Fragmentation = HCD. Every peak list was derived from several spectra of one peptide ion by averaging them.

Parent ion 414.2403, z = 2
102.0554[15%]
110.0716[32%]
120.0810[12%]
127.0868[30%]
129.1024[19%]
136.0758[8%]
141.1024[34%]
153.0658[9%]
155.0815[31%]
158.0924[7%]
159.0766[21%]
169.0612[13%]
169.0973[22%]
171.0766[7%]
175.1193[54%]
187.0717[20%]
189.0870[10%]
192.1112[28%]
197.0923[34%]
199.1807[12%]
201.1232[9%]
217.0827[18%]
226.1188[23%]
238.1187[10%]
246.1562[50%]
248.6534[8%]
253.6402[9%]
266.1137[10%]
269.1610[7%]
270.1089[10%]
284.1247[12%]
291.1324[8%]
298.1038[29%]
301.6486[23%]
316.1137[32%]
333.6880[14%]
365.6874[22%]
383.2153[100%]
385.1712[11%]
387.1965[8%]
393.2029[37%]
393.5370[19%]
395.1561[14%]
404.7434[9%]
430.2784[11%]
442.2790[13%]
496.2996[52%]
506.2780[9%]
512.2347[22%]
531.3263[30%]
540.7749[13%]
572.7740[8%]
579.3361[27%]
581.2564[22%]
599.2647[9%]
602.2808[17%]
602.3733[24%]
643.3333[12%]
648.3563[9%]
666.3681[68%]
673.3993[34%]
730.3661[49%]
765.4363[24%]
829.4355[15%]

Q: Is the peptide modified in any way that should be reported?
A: Nope.

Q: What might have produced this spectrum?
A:
* GPAATIAAR, 99%

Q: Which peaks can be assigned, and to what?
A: 175.1193 y1; 246.1562 y2; 673.3993 y7; 155.0815 b2; 531.3263 y5; 127.0868 a2; 226.1188 b3; 430.2784 y4; 158.0924 y1-17